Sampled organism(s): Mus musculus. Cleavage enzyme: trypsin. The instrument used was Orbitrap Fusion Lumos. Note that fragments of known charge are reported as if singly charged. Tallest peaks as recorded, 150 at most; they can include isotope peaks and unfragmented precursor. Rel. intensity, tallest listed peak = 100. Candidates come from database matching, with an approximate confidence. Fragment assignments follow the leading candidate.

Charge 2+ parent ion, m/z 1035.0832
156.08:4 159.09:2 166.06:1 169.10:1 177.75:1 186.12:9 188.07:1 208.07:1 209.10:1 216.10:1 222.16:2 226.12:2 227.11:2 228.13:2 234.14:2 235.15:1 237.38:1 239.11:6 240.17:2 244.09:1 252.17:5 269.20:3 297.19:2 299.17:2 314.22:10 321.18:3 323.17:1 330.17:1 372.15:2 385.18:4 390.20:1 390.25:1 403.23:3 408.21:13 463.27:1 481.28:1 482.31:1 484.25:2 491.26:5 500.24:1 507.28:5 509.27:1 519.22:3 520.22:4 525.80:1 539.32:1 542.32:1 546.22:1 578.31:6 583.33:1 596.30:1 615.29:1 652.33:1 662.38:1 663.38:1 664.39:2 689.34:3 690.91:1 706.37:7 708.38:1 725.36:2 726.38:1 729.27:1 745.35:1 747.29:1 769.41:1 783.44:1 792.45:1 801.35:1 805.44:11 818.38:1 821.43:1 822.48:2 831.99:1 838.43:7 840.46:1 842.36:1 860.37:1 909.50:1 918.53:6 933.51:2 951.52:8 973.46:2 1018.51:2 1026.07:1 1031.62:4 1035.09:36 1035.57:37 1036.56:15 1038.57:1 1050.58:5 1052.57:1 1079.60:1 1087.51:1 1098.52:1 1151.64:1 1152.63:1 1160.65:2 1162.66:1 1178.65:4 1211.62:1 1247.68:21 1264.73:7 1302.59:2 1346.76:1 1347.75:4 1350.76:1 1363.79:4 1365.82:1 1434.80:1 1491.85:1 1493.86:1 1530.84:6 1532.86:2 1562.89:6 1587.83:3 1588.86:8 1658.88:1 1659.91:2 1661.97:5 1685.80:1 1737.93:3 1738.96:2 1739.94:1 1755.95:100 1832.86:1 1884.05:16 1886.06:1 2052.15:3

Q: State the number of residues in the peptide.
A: A total of 20 residues.

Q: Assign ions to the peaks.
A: 234.14 is y2; 321.18 is y3; 408.21 is y4; 507.28 is y5; 578.31 is y6; 706.37 is y7; 805.44 is y8; 918.53 is y9; 1031.62 is y10; 1160.65 is y11; 1247.68 is y12; 1346.76 is y13; 1530.84 is y15; 1658.88 is y17; 1755.95 is y18; 1884.05 is y19; 186.12 is b1; 314.22 is b2; 482.31 is b4; 539.32 is b5; 822.48 is b8; 1038.57 is b10; 1151.64 is b11; 1264.73 is b12; 1363.79 is b13; 1491.85 is b14; 1562.89 is b15; 1661.97 is b16; 390.20 is y4-H2O; 689.34 is y7-NH3; 708.38 is y14-H2O^2; 821.43 is y17-NH3^2; 1737.93 is y18-H2O; 933.51 is y19-H2O^2; 297.19 is b2-NH3; 1026.07 is parent-H2O^2; 1035.09 is parent^2; 169.10 is internal-PA; 226.12 is internal-PAG; 228.13 is internal-VQ; 299.17 is internal-VQA; 323.17 is internal-PAGP; 330.17 is internal-SEL; 500.24 is internal-PSVSE; 509.27 is internal-PAGPSV; 235.15 is y2+i

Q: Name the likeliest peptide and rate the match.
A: [Carbamidomethyl]-KKPAGPSVSELIVQAVSSSK (prob. 0.90)

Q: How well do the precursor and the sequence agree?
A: Calc. m/z 1035.0837, error -0.5 ppm.